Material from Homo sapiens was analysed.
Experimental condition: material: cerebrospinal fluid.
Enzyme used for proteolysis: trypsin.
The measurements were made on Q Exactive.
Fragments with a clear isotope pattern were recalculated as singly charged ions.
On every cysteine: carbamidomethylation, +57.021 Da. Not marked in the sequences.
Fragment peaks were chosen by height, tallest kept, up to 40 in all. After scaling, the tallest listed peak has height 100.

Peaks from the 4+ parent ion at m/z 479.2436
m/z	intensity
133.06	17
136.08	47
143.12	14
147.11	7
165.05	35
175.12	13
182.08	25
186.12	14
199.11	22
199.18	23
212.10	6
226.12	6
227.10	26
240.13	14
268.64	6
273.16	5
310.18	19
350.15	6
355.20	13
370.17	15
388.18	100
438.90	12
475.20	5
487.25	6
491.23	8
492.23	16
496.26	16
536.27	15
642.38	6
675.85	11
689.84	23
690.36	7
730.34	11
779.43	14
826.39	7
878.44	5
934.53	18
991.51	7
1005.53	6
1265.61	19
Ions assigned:
- y1, 182.08
- y2, 310.18
- y4, 536.27
- y4++, 268.64
- y11+++, 438.90
- b3, 273.16
- b4, 388.18
- b12, 1265.61
- b13++, 689.84
- b4-H2O, 370.17
- internal GK, 186.12
- internal PE-CO, 199.11
- internal PAG, 226.12
- internal PE, 227.10
- internal PN[Deamidated]H, 350.15
- internal PEK, 355.20
- Y immonium, 136.08
Ranked matches:
- SGKDPN[Deamidated]HFRPAGLPEKY	0.40
Observed mass: 1912.945 Da